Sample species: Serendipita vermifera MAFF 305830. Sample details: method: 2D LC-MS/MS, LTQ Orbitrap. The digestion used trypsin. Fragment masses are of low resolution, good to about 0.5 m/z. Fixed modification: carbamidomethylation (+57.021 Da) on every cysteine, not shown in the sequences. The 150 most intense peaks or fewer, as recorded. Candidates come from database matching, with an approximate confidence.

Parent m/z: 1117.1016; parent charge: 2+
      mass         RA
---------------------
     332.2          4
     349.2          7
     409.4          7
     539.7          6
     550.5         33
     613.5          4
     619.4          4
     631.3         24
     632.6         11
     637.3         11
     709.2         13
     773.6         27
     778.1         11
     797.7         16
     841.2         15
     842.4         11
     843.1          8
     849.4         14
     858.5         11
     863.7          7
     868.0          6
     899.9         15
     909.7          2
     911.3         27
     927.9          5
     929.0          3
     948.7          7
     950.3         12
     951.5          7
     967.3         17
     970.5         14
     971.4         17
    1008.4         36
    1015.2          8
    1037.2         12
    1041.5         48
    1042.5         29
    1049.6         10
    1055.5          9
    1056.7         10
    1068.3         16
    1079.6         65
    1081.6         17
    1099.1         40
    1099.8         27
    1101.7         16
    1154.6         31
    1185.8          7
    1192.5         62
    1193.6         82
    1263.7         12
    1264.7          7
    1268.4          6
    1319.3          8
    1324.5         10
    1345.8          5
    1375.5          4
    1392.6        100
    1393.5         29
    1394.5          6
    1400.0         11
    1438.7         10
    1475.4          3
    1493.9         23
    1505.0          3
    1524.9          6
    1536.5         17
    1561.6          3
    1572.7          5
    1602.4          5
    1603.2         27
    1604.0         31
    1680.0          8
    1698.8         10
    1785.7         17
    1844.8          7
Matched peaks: 631.3 (y6) | 970.5 (y9) | 1041.5 (y10) | 1154.6 (y11) | 1324.5 (y13) | 1524.9 (y15) | 709.2 (b6) | 909.7 (b8) | 1079.6 (b10) | 1192.5 (b11) | 1263.7 (b12) | 632.6 (b12++) | 1392.6 (b13) | 1015.2 (b19++) | 613.5 (y6-H2O) | 332.2 (b3-H2O) | 1042.5 (y10 iso1) | 1264.7 (b12 iso1) | 1393.5 (b13 iso1)
Sequence: VHLVMQ(deam)SIGIIAEPIPEAEVS, probability 80%
Precursor neutral mass: 2232.189 Da